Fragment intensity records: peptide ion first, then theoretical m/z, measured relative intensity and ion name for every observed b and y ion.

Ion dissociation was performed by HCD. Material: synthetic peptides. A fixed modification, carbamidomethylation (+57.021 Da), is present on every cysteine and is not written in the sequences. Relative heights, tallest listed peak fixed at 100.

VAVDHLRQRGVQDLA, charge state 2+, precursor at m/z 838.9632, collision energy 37
171.1128	21	b2+
203.1390	3	y2+
270.1812	3	b3+
385.2082	4	b4+
522.2671	11	b5+
538.3096	7	b9++
578.3333	4	y10++
635.3511	5	b6+
646.8627	100	y11++
680.3839	10	b12++
704.3762	4	y12++
737.8973	92	b13++
791.4523	5	b7+
794.4393	4	b14++
886.4741	7	y8+

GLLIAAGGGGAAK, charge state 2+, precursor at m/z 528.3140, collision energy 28
147.1128	25	y1+
171.1128	24	b2+
284.1969	60	b3+
386.7192	7	y10++
397.2809	12	b4+
443.2613	5	y11++
460.2514	8	y6+
468.3181	5	b5+
517.2729	50	y7+
539.3552	7	b6+
588.3100	48	y8+
659.3471	100	y9+
772.4312	36	y10+
885.5153	6	y11+

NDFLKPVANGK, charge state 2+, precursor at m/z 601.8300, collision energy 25
147.1128	26	y1+
204.1343	17	y2+
230.0771	26	b2+
318.1772	8	y3+
377.1456	75	b3+
389.2143	11	y4+
487.2951	57	y9++
490.2296	26	b4+
544.8086	16	y10++
585.3355	100	y6+
618.3246	3	b5+
713.4304	54	y7+
814.4457	2	b7+
826.5145	31	y8+
885.4828	6	b8+
973.5829	14	y9+
999.5258	6	b9+

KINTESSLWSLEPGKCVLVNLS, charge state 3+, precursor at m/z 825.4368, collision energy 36
106.0499	22	y1+
219.1339	100	y2+
242.1863	21	b2+
333.1768	25	y3+
457.2769	19	b4+
543.8024	12	y10++
573.7931	21	b10++
586.3195	37	b5+
673.3515	19	b6+
760.3835	48	b7+
873.4677	100	b8+
915.9564	58	b16++
965.4906	54	b17++
1022.0326	42	b18++
1059.5470	51	b9+
1071.5668	19	b19++
1086.5975	48	y10+
1128.5883	59	b20++
1146.5790	41	b10+
1259.6631	19	b11+
1388.7056	39	b12+

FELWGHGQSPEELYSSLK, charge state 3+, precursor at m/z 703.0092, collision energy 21
147.1128	17	y1+
277.1183	59	b2+
390.2024	22	b3+
521.7407	15	b9++
533.2768	62	y9++
576.7928	10	y10++
597.3243	18	y5+
699.3097	13	b12++
710.4083	10	y6+
766.3730	18	y14++
839.4509	18	y7+
859.4127	48	y15++
915.9547	100	y16++
955.4421	12	b8+
980.4760	19	y17++
1042.4741	18	b9+
1065.5463	20	y9+

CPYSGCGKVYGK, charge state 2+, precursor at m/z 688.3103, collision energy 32
147.1128	75	y1+
204.1343	67	y2+
258.0907	24	b2+
367.1976	75	y3+
421.1540	100	b3+
466.2660	15	y4+
508.1860	23	b4+
559.7686	34	y10++
608.2950	50	y11++
651.3824	22	y6+
811.4131	18	y7+
868.4346	68	y8+
955.4666	92	y9+
1118.5299	69	y10+

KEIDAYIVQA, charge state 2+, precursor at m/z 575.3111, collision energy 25
218.1135	37	y2+
258.1448	1	b2+
317.1819	13	y3+
360.6818	2	b6++
371.2289	2	b3+
417.2238	15	b7++
430.2660	2	y4+
466.7580	15	b8++
486.2558	3	b4+
530.7873	4	b9++
557.2930	6	b5+
593.3293	1	y5+
720.3563	37	b6+
833.4404	100	b7+
932.5088	78	b8+
1060.5674	2	b9+

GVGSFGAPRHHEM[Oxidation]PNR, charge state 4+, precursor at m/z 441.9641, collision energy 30
157.0972	12	b2+
175.1190	3	y1+
386.2146	3	y3+
397.1930	3	y9+++
400.1794	8	y6++
420.8720	2	y10+++
439.8792	2	y11+++
468.7089	2	y7++
488.9019	32	y12+++
517.9127	12	y13+++
530.9125	15	b15+++
533.2501	3	y4+
536.9198	100	y14+++
552.2783	3	b11++
595.2858	26	y9++
630.8044	5	y10++
659.3151	36	y11++
662.2927	2	y5+
732.8493	12	y12++

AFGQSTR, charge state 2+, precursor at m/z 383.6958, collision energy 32
175.1190	27	y1+
219.1128	6	b2+
363.1987	8	y3+
491.2572	5	y4+
548.2787	100	y5+

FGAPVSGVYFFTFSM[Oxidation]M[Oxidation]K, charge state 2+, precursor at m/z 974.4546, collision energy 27
147.1128	1	y1+
205.0972	17	b2+
276.1343	12	b3+
294.1482	6	y2+
373.1870	10	b4+
441.1836	6	y3+
472.2554	21	b5+
528.2156	20	y4+
559.2875	9	b6+
616.3090	5	b7+
675.2841	13	y5+
715.3774	19	b8+
738.8305	3	y12++
776.3317	27	y6+
788.3647	1	y13++
836.8911	100	y14++
872.4097	14	y15++
878.4407	9	b9+
923.4001	29	y7+
1025.5090	6	b10+
1070.4685	33	y8+
1172.5775	4	b11+
1233.5319	65	y9+
1273.6252	2	b12+
1332.6003	11	y10+
1389.6217	32	y11+
1476.6538	49	y12+
1507.7256	1	b14+
1575.7222	8	y13+
1672.7750	6	y14+

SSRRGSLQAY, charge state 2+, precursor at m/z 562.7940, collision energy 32
175.0713	4	b2+
182.0812	100	y1+
253.1183	73	y2+
316.1672	6	b6++
331.1725	8	b3+
372.7092	51	b7++
381.1768	5	y3+
436.7385	89	b8++
472.2570	60	b9++
487.2736	12	b4+
519.2780	7	y9++
744.4111	13	b7+
794.4155	12	y7+
872.4697	6	b8+